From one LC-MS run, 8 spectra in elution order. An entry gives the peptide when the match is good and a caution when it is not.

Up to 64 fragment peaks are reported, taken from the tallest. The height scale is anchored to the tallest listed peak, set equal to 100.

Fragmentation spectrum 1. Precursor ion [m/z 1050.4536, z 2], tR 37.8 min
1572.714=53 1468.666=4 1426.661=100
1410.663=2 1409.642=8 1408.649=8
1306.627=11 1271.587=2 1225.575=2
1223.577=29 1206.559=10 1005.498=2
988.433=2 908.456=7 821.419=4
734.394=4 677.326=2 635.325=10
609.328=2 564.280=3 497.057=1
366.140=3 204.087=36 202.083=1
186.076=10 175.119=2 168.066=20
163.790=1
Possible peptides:
1) NSN(HexNAc2Hex2Fuc1)SSVANQFR, probable, 90%
Monoisotopic mass: 2098.8914 Da
Precursor mass error: +0.6 ppm
Matched intensity: 83%
Bonds covered: 7 of 10
Fragment matches: 1426.661: Y1 | 1572.714: Y1+Fuc | 204.087: HexNAc | 1223.577: Y0 | 168.066: HexNAc-2H2O | 635.325: y5 | 186.076: HexNAc-H2O | 908.456: y8 | 821.419: y7 | 734.394: y6 | 366.140: HexHexNAc | 564.280: y4 | 175.119: y1 | 202.083: b2

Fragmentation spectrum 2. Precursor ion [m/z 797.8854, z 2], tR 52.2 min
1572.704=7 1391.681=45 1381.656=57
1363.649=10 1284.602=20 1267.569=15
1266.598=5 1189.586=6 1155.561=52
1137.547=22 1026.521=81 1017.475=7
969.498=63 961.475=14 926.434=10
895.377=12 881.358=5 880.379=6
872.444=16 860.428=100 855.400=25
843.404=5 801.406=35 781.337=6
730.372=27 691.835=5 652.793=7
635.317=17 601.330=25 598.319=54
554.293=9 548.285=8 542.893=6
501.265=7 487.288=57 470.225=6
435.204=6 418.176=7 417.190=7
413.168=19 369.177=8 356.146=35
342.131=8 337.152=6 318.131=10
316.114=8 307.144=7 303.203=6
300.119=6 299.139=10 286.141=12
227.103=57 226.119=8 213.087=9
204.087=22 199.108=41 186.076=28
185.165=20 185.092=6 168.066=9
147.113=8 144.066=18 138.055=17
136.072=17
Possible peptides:
1) TTDLTPQSLQC(cam)K plus O-linked sugar of composition HexNAc1 (+203.079 Da), site not determined, probable, 90%
Fragment matches: 860.428: y7 | 1391.681: Y0 | 186.076: HexNAc-H2O | 204.087: HexNAc | 144.066: HexNAc fragment | 635.317: y5 | 138.055: HexNAc fragment | 961.475: y8 | 318.131: b3 | 554.293: int PQSLQ | 168.066: HexNAc-2H2O | 147.113: y1 | 548.285: y4 | 418.176: y3-NH3 | 307.144: y2 | 417.190: y3-H2O | 1189.586: y10 | 435.204: y3 | 185.092: b2-H2O | 300.119: b3-H2O | 843.404: y7-NH3

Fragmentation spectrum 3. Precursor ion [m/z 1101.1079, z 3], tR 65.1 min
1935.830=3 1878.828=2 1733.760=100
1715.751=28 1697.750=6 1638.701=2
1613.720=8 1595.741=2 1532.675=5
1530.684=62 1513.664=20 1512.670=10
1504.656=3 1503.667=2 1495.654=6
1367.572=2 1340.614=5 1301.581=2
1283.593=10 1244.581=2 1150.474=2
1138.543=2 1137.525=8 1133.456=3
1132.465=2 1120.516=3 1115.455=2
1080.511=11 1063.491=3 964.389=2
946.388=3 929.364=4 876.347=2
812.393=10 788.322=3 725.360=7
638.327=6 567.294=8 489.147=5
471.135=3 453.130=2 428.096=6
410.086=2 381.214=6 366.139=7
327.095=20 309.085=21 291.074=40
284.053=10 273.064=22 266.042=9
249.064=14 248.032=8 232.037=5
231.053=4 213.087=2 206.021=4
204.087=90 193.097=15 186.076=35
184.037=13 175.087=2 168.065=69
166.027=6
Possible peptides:
1) ETYGPGNSSAWSFK with an N-glycan of about 1769 Da, composition not settled, taking the precursor as the M+2 isotope peak, probable, 90%
Fragment matches: 1733.760: Y1 | 204.087: HexNAc | 168.065: HexNAc-2H2O | 1530.684: Y0 | 186.076: HexNAc-H2O | 1080.511: y10 | 812.393: y7 | 567.294: y4 | 1137.525: y11 | 725.360: y6 | 366.139: HexHexNAc | 638.327: y5 | 381.214: y3 | 1133.456: b11-NH3 | 1120.516: y11-NH3 | 788.322: b8-H2O | 1063.491: y10-NH3 | 946.388: b10-H2O | 1150.474: b11 | 1132.465: b11-H2O | 964.389: b10 | 876.347: b9-NH3 | 213.087: b2-H2O | 1367.572: b13-NH3

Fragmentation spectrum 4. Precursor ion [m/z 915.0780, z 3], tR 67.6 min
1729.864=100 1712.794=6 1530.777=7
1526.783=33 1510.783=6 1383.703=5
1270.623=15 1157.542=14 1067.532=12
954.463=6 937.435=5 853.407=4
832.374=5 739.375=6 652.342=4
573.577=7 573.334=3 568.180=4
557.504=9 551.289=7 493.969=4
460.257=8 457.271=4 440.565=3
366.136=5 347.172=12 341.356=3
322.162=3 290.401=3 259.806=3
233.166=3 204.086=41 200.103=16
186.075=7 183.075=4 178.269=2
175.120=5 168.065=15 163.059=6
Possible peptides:
1) AQFLLTN(HexNAc2Hex5)STYVNR, probable, 90%
Monoisotopic mass: 2742.2118 Da
Precursor mass error: +0.2 ppm
Matched intensity: 72%
Bonds covered: 9 of 12
Fragment matches: 1729.864: Y1 | 204.086: HexNAc | 1526.783: Y0 | 200.103: b2 | 168.065: HexNAc-2H2O | 347.172: b3 | 1067.532: y9 | 460.257: b4 | 551.289: y4 | 186.075: HexNAc-H2O | 739.375: y6 | 954.463: y8 | 937.435: y8-NH3 | 366.136: HexHexNAc | 175.120: y1 | 652.342: y5 | 853.407: y7 | 183.075: b2-NH3 | 573.334: b5

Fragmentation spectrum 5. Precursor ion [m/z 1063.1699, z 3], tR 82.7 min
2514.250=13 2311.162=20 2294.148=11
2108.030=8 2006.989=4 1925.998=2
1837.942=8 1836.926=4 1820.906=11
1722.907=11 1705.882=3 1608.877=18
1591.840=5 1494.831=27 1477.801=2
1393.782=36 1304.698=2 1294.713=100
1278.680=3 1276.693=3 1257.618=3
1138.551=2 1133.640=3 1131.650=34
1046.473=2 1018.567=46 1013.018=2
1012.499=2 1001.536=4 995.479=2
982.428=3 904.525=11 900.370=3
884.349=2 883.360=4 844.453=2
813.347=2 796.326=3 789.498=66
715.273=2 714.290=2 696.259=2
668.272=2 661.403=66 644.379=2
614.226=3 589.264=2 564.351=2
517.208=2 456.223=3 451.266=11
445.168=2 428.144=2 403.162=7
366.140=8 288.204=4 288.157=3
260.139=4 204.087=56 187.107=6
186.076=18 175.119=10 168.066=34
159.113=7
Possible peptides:
1) SVTWDNNTVYINDKPIYIR, glycosylated (about 876 Da of glycan, composition uncertain), probable, 90%
Fragment matches: 1294.713: y10 | 661.403: y5 | 789.498: y6 | 204.087: HexNAc | 1018.567: y8 | 1393.782: y11 | 168.066: HexNAc-2H2O | 1131.650: y9 | 1494.831: y12 | 2311.162: Y0 | 186.076: HexNAc-H2O | 1608.877: y13 | 2514.250: Y1 | 451.266: y3 | 904.525: y7 | 1722.907: y14 | 1820.906: y15-NH3 | 175.119: y1 | 366.140: HexHexNAc | 2108.030: y17-NH3 | 1837.942: y15 | 403.162: int TWD | 159.113: a2 | 187.107: b2 | 1591.840: y13-NH3 | 1001.536: y8-NH3 | 288.204: y2 | 1705.882: y14-NH3 | 288.157: b3 | 1276.693: y10-H2O | 1257.618: Y1^2 | 456.223: b4-H2O | 564.351: y4 | 1477.801: y12-NH3 | 644.379: y5-NH3 | 589.264: b5 | 517.208: int TWDN | 1012.499: b17^2 | 445.168: int DNNT

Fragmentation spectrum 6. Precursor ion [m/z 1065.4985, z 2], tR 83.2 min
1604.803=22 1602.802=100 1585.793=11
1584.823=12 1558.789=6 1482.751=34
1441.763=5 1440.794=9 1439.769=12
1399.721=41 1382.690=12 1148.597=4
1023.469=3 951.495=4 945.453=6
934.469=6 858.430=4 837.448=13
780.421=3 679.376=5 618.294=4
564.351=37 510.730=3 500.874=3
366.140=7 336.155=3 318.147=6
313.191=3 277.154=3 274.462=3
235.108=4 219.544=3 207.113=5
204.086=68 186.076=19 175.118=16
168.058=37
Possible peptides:
1) SFTLN(HexNAc2Hex2)GTDYILR, probable, 90%
Monoisotopic mass: 2128.9787 Da
Precursor mass error: +1.7 ppm
Matched intensity: 64%
Bonds covered: 8 of 11
Fragment matches: 1602.802: Y1 | 204.086: HexNAc | 1399.721: Y0 | 564.351: y4 | 186.076: HexNAc-H2O | 175.118: y1 | 837.448: y7 | 366.140: HexHexNAc | 934.469: y8-NH3 | 318.147: b3-H2O | 679.376: y5 | 207.113: a2 | 951.495: y8 | 235.108: b2 | 1148.597: y10-NH3 | 780.421: y6 | 277.154: int YI | 336.155: b3

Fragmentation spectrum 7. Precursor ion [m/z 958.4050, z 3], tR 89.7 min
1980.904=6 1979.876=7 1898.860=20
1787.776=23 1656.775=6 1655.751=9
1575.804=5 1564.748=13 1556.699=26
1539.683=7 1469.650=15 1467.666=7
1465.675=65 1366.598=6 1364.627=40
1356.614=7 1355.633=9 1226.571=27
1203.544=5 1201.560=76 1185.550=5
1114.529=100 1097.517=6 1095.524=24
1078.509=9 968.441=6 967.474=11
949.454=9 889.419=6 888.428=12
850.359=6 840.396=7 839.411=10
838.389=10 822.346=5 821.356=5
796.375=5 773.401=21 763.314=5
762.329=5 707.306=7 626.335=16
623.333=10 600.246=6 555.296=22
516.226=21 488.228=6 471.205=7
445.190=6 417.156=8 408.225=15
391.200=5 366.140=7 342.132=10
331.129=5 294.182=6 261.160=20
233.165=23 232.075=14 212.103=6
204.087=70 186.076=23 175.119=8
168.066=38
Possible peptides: unidentified

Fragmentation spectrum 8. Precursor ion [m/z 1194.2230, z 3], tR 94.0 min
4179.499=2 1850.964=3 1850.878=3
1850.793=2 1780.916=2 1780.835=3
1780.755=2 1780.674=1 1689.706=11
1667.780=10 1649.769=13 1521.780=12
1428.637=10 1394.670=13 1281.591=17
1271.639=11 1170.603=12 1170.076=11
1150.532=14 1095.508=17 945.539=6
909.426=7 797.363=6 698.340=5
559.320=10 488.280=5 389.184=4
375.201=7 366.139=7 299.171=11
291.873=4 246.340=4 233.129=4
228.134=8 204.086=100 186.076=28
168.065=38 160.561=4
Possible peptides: no confident match

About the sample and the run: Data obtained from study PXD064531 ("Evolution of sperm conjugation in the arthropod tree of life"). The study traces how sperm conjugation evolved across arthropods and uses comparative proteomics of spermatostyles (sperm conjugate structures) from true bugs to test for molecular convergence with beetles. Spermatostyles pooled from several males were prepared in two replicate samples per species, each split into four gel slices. The sample: organism: Cuerna striata; material: spermatostyles (pooled from several males); extract: SDS-PAGE gel slice, in-gel tryptic digest; fraction: gel slice 2. Proteins were proteolysed with trypsin. Spectra were acquired on Orbitrap Fusion Lumos.